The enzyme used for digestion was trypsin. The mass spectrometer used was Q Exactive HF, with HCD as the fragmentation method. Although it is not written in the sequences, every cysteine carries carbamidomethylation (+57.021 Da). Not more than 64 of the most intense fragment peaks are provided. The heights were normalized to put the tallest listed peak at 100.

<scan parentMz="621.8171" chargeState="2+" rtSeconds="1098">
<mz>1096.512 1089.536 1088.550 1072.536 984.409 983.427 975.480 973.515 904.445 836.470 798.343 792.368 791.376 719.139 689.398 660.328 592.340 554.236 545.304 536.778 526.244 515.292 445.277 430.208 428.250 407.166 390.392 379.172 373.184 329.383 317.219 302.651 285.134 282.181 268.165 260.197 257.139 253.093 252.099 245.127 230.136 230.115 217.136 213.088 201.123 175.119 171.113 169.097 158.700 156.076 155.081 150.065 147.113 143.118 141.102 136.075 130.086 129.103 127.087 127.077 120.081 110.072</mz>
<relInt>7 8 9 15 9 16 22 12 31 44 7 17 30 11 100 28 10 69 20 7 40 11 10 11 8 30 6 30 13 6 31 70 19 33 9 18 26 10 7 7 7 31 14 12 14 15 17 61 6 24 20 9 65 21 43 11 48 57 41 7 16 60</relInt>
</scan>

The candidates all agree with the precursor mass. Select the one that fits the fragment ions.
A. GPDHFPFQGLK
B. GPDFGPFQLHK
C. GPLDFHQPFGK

(A)
Tally of matched b and y ions: 14 for A, 5 for B and 6 for C.

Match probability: 99%
Fragment matches:
- 689.398: y6+
- 554.236: b5+
- 147.113: y1+
- 110.072: immonium H
- 129.103: y1-H2O+
- 130.086: y1-NH3+
- 836.470: y7+
- 127.087: a2+
- 526.244: a5+
- 317.219: y3+
- 407.166: b4+
- 379.172: a4+
- 257.139: internal HF-CO
- 143.118: internal GL-CO
- 155.081: b2+
- 285.134: internal HF
- 260.197: y2+
- 171.113: internal GL
- 983.427: b9+
- 120.081: immonium F
- 373.184: internal PFQ
- 973.515: y8+
- 213.088: internal PD
- 430.208: internal PFQG
- 592.340: y5+
- 445.277: y4+
- 253.093: internal DH
- 1088.550: y9+
- 428.250: y4-NH3+
- 245.127: internal FP
- 1096.512: b10+
- 252.099: b3-H2O+